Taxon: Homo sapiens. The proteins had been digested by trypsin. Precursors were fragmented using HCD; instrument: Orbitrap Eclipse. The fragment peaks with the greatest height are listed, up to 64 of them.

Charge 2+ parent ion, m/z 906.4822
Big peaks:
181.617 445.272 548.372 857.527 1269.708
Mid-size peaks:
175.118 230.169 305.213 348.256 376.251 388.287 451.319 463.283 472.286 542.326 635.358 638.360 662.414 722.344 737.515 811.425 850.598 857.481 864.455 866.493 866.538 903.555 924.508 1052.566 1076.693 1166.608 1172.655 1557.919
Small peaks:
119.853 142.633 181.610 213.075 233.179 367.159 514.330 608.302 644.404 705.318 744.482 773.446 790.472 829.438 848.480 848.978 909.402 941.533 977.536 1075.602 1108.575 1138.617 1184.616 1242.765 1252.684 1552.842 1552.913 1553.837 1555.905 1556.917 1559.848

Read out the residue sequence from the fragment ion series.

Converting the precursor at m/z 906.4822 (2+) to neutral mass gives 1810.950 Da.

We read the y series from the C-terminus, starting from water plus a proton (19.018):
y1 451.319: +432.301 = K(+304.21)
y2 548.372: +97.053 = P
y3 662.414: +114.042 = N
y4 790.472: +128.058 = Q
y5 903.555: +113.083 = L/I
y7 1075.602: +172.047 = a gap, perhaps D + G
y8 1172.655: +97.053 = P
y9 1269.708: +97.053 = P
Going from the last y ion to the whole peptide (MH+): 542.25 = an open gap

b-ion ladder, read starting at the N-terminus, from a single proton (1.007):
b1 376.251: +375.244 = A with the terminal +304.21
b 909.402: +533.151 = an open gap

Across the two ladders, b 376.251 to the complement of y 1269.708: 167.01 = S(+79.97)

That gives [+304.2071]-AS[+79.9663]PP<gap 172.047>LQNPK[+304.2071]; these steps do not settle the rest. Read L as L or I.

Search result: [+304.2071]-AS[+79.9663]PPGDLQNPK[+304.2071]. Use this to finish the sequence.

- GD: calculated 172.048, observed 172.047
The peptide's calculated mass is 1810.948 Da.

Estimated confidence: very strong
Interpreted peaks: 305.213: intact tag, 348.256: a1, 367.159: PPGD internal, 376.251: b1, 445.272: b2-H3PO4, 451.319: y1, 542.326: b3-H3PO4, 548.372: y2, 608.302: PPGDLQ internal, 635.358: y9^2+, 644.404: y3-H2O, 662.414: y3, 773.446: y4-NH3, 790.472: y4, 811.425: b6-H3PO4, 903.555: y5, 909.402: b6, 924.508: b7-H3PO4, 1052.566: b8-H3PO4, 1075.602: y7, 1166.608: b9-H3PO4, 1172.655: y8, 1252.684: y9-NH3, 1269.708: y9